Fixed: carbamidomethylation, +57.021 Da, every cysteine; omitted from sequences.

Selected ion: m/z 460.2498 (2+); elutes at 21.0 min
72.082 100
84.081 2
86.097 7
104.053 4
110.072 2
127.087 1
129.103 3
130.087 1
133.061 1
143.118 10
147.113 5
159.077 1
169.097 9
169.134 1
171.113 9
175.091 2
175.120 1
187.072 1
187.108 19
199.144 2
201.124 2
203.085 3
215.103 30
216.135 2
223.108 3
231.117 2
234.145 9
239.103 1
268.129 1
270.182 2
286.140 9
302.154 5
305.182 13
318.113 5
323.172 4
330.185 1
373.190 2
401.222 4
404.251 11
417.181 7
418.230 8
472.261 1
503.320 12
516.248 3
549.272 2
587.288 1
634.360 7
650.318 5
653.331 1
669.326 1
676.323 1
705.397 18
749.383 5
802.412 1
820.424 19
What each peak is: imm. V 72.082 | imm. K-NH3 84.081 | imm. M 104.053 | y1-H2O 129.103 | y1-NH3 130.087 | y1 147.113 | internal-AS 159.077 | internal-AM-CO 175.091 | internal-DA 187.072 | a2 187.108 | internal-VV 199.144 | internal-AM 203.085 | b2 215.103 | y2-H2O 216.135 | internal-MV 231.117 | y2 234.145 | b3-H2O 268.129 | b3 286.140 | internal-AMV 302.154 | y3 305.182 | internal-DAM 318.113 | internal-MVV 330.185 | internal-AMVV 401.222 | y4 404.251 | b4 417.181 | y5 503.320 | b5 516.248 | y6 634.360 | y7 705.397 | y8-H2O 802.412 | y8 820.424
Interpretation: VDAMVVASK
Posterior probability: 0.99
Modified residues: none
Elemental formula: C39H70N10O13S
Monoisotopic mass: 918.4845 Da
Precursor error: +0.6 ppm
Share of listed intensity explained: 79%
Backbone bonds with an ion: 8 of 8
Protein: Methionine--tRNA ligase (metG, Q7N6J6)
Protein positions: 539-547
Species: Photorhabdus laumondii
Residues the ladder does not order: none
Looks chimeric with: VAVTMPSSK (2+, m/z 460.25): b2 171.113 | b3 270.182 | y4 418.230 | y5 549.272 | y6 650.318 | y7 749.383

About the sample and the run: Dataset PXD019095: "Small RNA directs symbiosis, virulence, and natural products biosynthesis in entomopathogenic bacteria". The sample analysed here came from Photorhabdus laumondii. The peptides come from proteins digested with trypsin. For these measurements the instrument was Q Exactive.